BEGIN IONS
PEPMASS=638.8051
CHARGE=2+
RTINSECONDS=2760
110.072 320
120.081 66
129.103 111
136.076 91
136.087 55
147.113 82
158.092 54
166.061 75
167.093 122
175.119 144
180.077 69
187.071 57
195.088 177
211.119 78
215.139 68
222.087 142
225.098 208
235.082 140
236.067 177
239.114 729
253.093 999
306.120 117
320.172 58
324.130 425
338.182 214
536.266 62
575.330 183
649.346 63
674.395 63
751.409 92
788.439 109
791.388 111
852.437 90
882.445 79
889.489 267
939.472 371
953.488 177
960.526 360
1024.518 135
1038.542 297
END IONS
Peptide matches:
1) DHATNVGIM(+15.99)FR [90%]
Monoisotopic mass: 1275.6030 Da; Error: -5.8 ppm; Intensity explained: 54%; Bonds covered: 5 of 10; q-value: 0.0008; Protein match: Fumarylacetoacetase (fah, A0A8C4GL82); Protein positions: 132-142
What each peak is:
y1 175.119
y5^2 320.172
y7 852.437
y8 953.488
y9 1024.518
b2 253.093
b3 324.130
y1-NH3 158.092
y5-CH4SO 575.330
y6-CH4SO 674.395
y7-CH4SO 788.439
y8-CH4SO 889.489
y9-CH4SO 960.526
b2-H2O 235.082
b3-H2O 306.120
a2 225.098
Imm-H 110.072
Imm-F 120.081
Likely interfering peptide: THVGMSIQTFR, charge 2, m/z 638.83; its peaks: b2 239.114, b3 338.182, y6 751.409, y7 882.445, y8 939.472, y9 1038.542

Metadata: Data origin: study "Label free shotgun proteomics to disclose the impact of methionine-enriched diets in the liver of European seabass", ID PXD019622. Material from Dicentrarchus labrax was analysed. For digestion, trypsin was used. Tandem mass spectra were obtained on Q Exactive.